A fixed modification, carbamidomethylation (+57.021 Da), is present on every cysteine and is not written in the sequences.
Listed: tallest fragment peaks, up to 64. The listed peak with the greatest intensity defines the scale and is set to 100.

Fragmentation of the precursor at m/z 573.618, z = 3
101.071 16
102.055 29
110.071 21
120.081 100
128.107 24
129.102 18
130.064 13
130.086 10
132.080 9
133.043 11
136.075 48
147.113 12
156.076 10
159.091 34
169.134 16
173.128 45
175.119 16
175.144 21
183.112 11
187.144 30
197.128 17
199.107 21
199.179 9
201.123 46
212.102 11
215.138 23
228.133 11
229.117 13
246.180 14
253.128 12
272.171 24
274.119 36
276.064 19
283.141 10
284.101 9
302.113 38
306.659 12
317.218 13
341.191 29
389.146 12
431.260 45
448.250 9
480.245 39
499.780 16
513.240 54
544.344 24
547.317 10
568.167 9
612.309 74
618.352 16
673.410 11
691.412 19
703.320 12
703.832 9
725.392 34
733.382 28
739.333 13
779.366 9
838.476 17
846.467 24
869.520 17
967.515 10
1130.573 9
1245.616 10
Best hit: VTLCDYELIVGDHGK 0.99
Modified residues: only the fixed ones; Monoisotopic mass: 1717.8345 Da; Cleavages seen: 11 of 14; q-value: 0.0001; Measured neutral mass: 1717.832 Da
Fragment annotation: immonium E 102.055, immonium H 110.071, y1-H2O 129.102, y1-NH3 130.086, immonium C(cam) 133.043, immonium Y 136.075, y1 147.113, a2 173.128, b2-H2O 183.112, b2 201.123, y6++ 306.659, y3 341.191, LCD internal 389.146, y5 513.240, CDYE internal 568.167, y6 612.309, y12++ 703.320, y7 725.392, y8 838.476, y9 967.515, y10 1130.573, y11 1245.616

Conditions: The biological material was derived from Arabidopsis thaliana. Sample details: material: anthers; time: flower stage 12-15; genotype: QQS overexpression (35S:QQS-Flag); extract: anti-FLAG immunoprecipitation. Proteolysis was carried out with trypsin. Fragmentation: HCD; instrument: LTQ.